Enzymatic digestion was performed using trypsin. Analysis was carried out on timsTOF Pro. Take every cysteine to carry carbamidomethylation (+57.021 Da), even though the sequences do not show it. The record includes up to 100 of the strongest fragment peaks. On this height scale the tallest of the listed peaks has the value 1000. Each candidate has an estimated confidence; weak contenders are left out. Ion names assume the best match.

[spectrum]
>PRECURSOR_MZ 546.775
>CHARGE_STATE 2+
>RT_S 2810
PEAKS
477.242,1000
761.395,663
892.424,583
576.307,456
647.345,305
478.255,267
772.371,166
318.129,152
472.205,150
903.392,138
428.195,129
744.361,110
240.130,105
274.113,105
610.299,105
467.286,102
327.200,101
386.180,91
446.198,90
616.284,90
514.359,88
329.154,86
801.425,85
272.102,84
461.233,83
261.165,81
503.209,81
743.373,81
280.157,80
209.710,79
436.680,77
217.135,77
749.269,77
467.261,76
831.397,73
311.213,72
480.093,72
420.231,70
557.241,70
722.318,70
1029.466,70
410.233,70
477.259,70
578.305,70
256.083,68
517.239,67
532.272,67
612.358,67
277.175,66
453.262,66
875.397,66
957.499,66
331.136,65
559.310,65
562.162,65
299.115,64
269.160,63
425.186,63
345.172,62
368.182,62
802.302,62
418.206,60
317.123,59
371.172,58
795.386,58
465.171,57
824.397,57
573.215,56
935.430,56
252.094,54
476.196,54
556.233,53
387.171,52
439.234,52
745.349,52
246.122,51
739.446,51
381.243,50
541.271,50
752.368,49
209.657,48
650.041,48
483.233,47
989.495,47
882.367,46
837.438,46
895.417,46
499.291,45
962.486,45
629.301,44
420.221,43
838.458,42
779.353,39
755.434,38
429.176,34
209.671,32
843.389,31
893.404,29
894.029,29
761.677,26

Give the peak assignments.
y_3 +CLK at 420.23, y_4 +G at 477.24, y_5 +V at 576.31, y_6 +A at 647.35, y_7 +N at 761.40, y_8 +M at 892.42, b_4 at 446.20, b_5 +A at 517.24, y_7-NH3 at 744.36, y_8-NH3 at 875.40, b_4-H2O at 428.20, b_4-NH3 at 429.18, a_4 at 418.21, internal MNA at 317.12, internal GCL at 331.14

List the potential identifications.
SLMNAVGCLK - 99%

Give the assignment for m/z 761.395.
Ion y_7 is the peak at m/z 761.395: the last 7 residues (NAVGCLK), charge 1+.

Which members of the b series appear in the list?
b4 and b5.

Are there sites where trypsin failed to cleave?
No site was missed.